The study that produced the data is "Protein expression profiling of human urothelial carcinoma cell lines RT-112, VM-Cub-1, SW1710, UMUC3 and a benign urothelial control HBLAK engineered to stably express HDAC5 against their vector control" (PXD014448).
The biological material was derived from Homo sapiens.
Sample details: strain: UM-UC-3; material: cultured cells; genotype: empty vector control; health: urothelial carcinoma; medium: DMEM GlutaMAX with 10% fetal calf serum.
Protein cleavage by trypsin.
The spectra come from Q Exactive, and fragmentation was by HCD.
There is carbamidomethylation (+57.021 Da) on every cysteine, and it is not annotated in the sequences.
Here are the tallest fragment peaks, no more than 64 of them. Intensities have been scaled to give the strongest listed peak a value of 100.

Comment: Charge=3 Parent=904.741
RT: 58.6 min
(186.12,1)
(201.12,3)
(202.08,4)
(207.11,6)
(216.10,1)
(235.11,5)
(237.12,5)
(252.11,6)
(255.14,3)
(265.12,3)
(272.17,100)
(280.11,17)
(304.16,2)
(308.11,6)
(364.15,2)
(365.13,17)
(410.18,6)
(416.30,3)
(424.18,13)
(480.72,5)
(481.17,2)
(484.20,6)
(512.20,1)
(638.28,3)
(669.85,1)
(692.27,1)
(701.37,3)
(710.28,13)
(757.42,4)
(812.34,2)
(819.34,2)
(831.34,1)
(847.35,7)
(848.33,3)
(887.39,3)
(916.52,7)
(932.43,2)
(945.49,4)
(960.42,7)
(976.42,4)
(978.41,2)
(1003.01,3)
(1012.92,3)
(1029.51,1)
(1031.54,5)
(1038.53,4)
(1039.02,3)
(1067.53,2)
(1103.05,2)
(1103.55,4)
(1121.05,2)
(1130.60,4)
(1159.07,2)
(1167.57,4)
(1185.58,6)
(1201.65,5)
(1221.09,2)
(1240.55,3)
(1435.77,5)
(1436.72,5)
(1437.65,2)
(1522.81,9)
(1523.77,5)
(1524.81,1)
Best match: HNNDTQHIWESDSN(+0.98)EFSVIADPR
Posterior probability: 55%
Close rivals: HNNDTQHIWESDSNEFSVIADPR via the M+1 peak 25%
The extra dalton could be deamidation or an isotope peak.
Precursor neutral mass: 2711.201 Da
Fragment ions under the best match: 272.17 y2 +PR, 757.42 y7, 1437.65 y13, 252.11 b2 +HN, 481.17 b4 +ND, 710.28 b6 +TQ, 847.35 b7 +H, 424.18 b7^2, 960.42 b8 +I, 480.72 b8^2, 638.28 b10^2 +WE, 978.41 b16^2, 255.14 y2-NH3, 692.27 b6-H2O, 831.34 b14-H2O^2, 1012.92 b17-H2O^2, 932.43 a8, 207.11 internal-FS-CO, 235.11 internal-FS, 364.15 internal-EFS